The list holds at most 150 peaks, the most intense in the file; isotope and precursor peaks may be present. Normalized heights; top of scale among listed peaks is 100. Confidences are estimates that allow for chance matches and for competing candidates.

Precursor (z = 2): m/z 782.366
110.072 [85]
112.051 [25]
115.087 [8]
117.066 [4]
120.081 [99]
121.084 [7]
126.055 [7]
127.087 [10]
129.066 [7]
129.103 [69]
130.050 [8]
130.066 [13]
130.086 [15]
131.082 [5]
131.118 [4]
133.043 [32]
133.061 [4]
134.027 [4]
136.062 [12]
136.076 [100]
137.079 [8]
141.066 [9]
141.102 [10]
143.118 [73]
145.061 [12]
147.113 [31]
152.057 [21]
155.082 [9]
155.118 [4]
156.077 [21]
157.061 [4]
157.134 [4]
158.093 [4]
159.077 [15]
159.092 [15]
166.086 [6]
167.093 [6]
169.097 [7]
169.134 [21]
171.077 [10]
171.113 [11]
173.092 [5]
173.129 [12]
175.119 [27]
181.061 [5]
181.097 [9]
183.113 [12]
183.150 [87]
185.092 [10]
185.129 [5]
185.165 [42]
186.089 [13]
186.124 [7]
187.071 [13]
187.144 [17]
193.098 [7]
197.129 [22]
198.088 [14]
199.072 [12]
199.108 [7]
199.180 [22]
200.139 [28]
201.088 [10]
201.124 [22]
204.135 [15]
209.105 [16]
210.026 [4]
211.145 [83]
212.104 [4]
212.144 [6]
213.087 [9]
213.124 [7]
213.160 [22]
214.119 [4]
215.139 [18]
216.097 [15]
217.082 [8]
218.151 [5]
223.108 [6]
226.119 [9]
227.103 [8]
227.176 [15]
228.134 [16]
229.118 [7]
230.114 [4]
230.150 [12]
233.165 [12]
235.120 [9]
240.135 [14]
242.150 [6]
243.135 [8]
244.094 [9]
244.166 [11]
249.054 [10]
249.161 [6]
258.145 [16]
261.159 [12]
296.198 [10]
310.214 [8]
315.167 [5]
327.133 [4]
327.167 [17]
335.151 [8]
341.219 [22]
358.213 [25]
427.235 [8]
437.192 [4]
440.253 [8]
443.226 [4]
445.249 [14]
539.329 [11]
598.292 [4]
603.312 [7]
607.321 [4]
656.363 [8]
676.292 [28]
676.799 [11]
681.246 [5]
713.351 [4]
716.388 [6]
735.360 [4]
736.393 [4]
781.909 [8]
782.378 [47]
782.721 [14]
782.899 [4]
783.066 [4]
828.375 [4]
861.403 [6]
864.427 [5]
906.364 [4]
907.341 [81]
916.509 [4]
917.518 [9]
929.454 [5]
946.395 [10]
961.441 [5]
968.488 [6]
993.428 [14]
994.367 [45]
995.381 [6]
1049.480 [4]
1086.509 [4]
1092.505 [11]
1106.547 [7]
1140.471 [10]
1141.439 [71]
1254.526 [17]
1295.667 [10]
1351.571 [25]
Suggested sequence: VIPLFSPQ(+0.98)C(+57.02)GEC(+57.02)R
Match probability: 95%
Runners-up: nothing close
Formula: C67H106N18O21S2; Theoretical neutral mass: 1562.7221 Da; Matched intensity: 24%; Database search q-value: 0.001; Source protein: Alcohol dehydrogenase 1 (Adh1, P00329); Measured neutral mass: 1562.717 Da; Stretches of unproven order: V1-I2, P7-Q8, C9-E11
Peak identities: 120.081 -> imm F, 907.341 -> y7, 1141.439 -> y9, 994.367 -> y8, 185.165 -> a2, 133.043 -> imm C(cam), 676.292 -> y11 2+, 175.119 -> y1, 358.213 -> PLF internal, 1351.571 -> y11, 213.160 -> b2, 1254.526 -> y10, 676.799 -> y11 2+ iso1, 335.151 -> y2, 310.214 -> b3, 121.084 -> imm F iso1, 681.246 -> y5, 158.093 -> y1-NH3

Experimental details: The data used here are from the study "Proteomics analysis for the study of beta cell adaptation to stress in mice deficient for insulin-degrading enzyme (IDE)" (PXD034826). The sample was sourced from Mus musculus. Sample conditions: strain: NOD; material: pancreatic islets. The digest was prepared with trypsin. Instrument | timsTOF. Processing: isotope clusters collapsed and converted to charge 1; other peaks left as measured.